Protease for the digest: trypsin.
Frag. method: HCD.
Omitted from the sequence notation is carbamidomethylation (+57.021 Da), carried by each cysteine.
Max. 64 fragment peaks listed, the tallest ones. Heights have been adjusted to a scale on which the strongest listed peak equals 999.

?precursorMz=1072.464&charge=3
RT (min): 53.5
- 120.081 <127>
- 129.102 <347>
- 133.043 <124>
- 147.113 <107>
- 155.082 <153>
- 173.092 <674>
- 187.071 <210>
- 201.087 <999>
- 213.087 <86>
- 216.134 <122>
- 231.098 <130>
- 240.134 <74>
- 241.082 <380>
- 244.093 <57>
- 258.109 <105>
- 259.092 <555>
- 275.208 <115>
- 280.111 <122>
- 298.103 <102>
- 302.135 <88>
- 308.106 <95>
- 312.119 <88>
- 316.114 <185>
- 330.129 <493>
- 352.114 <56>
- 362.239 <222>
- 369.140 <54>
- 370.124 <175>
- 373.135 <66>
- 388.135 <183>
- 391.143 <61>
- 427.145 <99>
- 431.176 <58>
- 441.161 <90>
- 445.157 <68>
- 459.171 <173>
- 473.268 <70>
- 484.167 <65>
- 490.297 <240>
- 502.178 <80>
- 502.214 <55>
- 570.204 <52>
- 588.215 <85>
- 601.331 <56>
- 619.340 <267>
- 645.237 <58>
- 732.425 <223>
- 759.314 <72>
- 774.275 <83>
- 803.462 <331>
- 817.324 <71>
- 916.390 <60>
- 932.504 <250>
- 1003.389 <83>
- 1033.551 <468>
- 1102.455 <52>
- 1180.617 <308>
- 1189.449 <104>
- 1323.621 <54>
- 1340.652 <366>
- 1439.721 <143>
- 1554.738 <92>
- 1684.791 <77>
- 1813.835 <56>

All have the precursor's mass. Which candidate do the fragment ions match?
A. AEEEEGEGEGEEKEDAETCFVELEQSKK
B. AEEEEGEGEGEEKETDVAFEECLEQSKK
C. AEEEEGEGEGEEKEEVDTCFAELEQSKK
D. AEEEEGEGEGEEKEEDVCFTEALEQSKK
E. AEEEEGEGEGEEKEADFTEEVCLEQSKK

Choice D, AEEEEGEGEGEEKEEDVCFTEALEQSKK. Counting the matched b and y ions gives 12 for A, 13 for B, 15 for C, 19 for D and 12 for E.

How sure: 99%
Ion assignments: 147.113 y1 | 275.208 y2 | 362.239 y3 | 490.297 y4 | 619.340 y5 | 732.425 y6 | 803.462 y7 | 932.504 y8 | 1033.551 y9 | 1180.617 y10 | 1340.652 y11 | 1439.721 y12 | 1554.738 y13 | 201.087 b2 | 330.129 b3 | 459.171 b4 | 588.215 b5 | 645.237 b6 | 774.275 b7 | 129.102 y1-H2O | 473.268 y4-NH3 | 601.331 y5-H2O | 1323.621 y11-NH3 | 312.119 b3-H2O | 441.161 b4-H2O | 570.204 b5-H2O | 173.092 a2 | 302.135 a3 | 431.176 a4 | 187.071 int EG | 213.087 int TE-H2O | 216.134 int SK | 231.098 int TE | 241.082 int EE-H2O | 244.093 int GEG | 258.109 int EQ | 259.092 int EE | 280.111 int CF-CO | 298.103 int EEG-H2O | 308.106 int CF | 316.114 int EEG | 370.124 int EEE-H2O | 373.135 int EGEG | 388.135 int EEE | 445.157 int EEEG | 502.214 int KEED | 120.081 Imm-F | 133.043 Imm-C(cam)